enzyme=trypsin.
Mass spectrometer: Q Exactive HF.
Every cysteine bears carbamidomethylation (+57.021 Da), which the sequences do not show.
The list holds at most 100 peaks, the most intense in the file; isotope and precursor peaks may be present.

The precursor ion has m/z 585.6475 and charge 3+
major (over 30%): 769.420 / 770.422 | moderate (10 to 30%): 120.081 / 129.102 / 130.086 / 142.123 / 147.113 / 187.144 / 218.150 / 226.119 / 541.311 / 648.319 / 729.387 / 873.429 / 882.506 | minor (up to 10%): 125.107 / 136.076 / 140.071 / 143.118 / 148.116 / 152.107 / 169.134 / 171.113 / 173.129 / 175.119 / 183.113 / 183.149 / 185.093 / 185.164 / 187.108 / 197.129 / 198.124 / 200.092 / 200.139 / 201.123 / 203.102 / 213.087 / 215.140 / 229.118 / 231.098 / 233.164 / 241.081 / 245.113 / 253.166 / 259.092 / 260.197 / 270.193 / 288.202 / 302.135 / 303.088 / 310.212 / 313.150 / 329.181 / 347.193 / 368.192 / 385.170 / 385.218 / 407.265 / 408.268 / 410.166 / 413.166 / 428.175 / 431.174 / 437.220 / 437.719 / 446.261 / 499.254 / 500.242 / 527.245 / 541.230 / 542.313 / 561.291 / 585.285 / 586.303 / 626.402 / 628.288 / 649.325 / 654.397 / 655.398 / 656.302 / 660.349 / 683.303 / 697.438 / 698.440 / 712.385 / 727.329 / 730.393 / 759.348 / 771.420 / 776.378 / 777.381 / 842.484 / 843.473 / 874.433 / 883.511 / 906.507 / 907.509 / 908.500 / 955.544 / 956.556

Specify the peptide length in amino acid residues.
Number of residues: 16.

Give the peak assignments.
147.113: y1 +K, 218.150: y2 +A, 347.193: y3 +E, 446.261: y4 +V, 561.291: y5 +D, 648.319: y6 +S, 776.378: y7 +Q, 873.429: y8 +P, 437.220: y8++, 270.193: b2 +LR, 385.218: b3 +D, 541.311: b5 +VG, 654.397: b6 +I, 769.420: b7 +D, 882.506: b8 +I, 129.102: y1-H2O, 130.086: y1-NH3, 200.139: y2-H2O, 201.123: y2-NH3, 329.181: y3-H2O, 759.348: y7-NH3, 253.166: b2-NH3, 368.192: b3-NH3, 626.402: a6, 143.118: int. GI-CO, 171.113: int. GI, 198.124: int. PQ-CO, 226.119: int. PQ, 229.118: int. ID, 302.135: int. SDV, 313.150: int. PQS, 428.175: int. PQSD, 431.174: int. SDVE, 527.245: int. PQSDV, 148.116: y1 13C, 437.719: y8++ 13C, 542.313: b5 13C, 649.325: y6 13C, 655.398: b6 13C, 770.422: b7 13C, 771.420: b7 13C2, 777.381: y7 13C, 874.433: y8 13C, 883.511: b8 13C

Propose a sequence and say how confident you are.
LRDVGIDIPQSDVEAK
Confidence: very high

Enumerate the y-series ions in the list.
y1, y2, y3, y4, y5, y6, y7 and y8.

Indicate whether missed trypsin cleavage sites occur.
Cleavage did not occur after R2; the total is 1.

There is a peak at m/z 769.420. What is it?
You are looking at b7 at m/z 769.420, which corresponds to the first 7 residues (LRDVGID), charge 1+.

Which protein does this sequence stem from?
Translation elongation factor EF-3 (CEF3, A0A9P8SP00), residues 534 to 549 (other genes whose proteins hold it: 1).